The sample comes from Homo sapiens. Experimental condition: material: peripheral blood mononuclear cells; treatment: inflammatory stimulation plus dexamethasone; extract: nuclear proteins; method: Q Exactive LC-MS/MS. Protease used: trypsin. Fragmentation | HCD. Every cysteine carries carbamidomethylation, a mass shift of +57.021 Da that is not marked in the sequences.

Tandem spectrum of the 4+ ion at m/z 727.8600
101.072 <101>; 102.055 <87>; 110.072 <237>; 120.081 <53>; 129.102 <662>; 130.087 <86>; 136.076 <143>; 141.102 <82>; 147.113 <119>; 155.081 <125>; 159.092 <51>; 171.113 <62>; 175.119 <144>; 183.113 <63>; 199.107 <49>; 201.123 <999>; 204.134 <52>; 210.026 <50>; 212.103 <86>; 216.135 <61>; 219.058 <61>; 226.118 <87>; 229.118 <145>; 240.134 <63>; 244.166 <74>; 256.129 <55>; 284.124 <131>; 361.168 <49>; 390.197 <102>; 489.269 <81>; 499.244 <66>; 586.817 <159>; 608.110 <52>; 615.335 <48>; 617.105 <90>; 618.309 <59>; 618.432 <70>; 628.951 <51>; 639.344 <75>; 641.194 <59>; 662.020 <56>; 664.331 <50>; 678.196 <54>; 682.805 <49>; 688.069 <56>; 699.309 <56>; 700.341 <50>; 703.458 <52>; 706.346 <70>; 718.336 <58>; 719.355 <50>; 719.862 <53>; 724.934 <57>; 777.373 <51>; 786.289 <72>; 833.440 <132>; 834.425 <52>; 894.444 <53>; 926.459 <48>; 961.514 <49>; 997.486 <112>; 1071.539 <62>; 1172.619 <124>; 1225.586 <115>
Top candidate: DIGSSSKDHLQGLDPGEPNKSKEVGGEK
Confidence in the match: strong, 90%
Mods: none
Calculated monoisotopic mass: 2907.4210 Da
Share of listed intensity explained: 61%
Organism: Homo sapiens
Order not fixed by the main ion series: D1-I2, G3-G12, L13-E17, P18-N19, S21-K22, G25-E27
Annotated peaks:
| m/z | ion |
|---|---|
| 101.072 | immonium Q |
| 102.055 | immonium E |
| 110.072 | immonium H |
| 129.102 | y1-H2O |
| 130.087 | y1-NH3 |
| 147.113 | y1 |
| 155.081 | PG internal |
| 171.113 | IG internal |
| 201.123 | a2 |
| 212.103 | PN internal |
| 216.135 | SK internal |
| 229.118 | b2 |
| 284.124 | PGE internal |
| 390.197 | y4 |
| 489.269 | y5 |
| 586.817 | y11^2 |
| 618.309 | y6 |
| 718.336 | b14-H2O^2 |
| 719.862 | y14-NH3^2 |
| 777.373 | y15-NH3^2 |
| 833.440 | y8 |
| 926.459 | y18-NH3^2 |
| 961.514 | y9 |
| 1172.619 | y11 |
| 1225.586 | b12 |